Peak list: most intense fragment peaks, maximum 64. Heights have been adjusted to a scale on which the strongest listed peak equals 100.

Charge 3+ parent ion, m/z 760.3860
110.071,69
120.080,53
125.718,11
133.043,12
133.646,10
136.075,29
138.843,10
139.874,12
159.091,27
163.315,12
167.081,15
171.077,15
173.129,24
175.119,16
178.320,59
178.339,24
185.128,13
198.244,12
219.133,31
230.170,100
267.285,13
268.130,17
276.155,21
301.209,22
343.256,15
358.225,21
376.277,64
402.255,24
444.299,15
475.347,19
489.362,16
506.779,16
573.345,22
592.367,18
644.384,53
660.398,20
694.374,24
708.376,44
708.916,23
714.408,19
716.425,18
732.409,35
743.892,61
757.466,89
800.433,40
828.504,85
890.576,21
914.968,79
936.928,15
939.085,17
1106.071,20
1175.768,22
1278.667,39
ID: YK[+229.1629]AISEELDHALNDMTSI
Confidence: 0.85
Other possibilities: other (0.15)
Modifications: a TMT 6/10/11-plex tag on K2; Formula: C96[13C]4H160N23[15N]O34S; Monoisotopic mass: 2278.1354 Da; Share of listed intensity explained: 32%; Bond coverage: 7 of 17; Measured neutral mass: 2278.136 Da; Order not fixed by the main ion series: Y1-A3, I4-D9, N13-D14, M15-T16, S17-I18
Peak identities:
m/z 110.071: immonium H
m/z 136.075: immonium Y
m/z 219.133: y2
m/z 230.170: tag ion
m/z 592.367: b3
m/z 708.376: b10^2+
m/z 743.892: b11^2+
m/z 800.433: b12^2+
m/z 914.968: b14^2+
m/z 1278.667: b9

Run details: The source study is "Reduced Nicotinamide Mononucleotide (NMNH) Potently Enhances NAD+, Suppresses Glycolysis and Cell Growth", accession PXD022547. The sample was sourced from Homo sapiens. Sample conditions: material: cultured cells. Peptides were produced with trypsin as the protease. Instrument and fragmentation method: Orbitrap Fusion Lumos, HCD.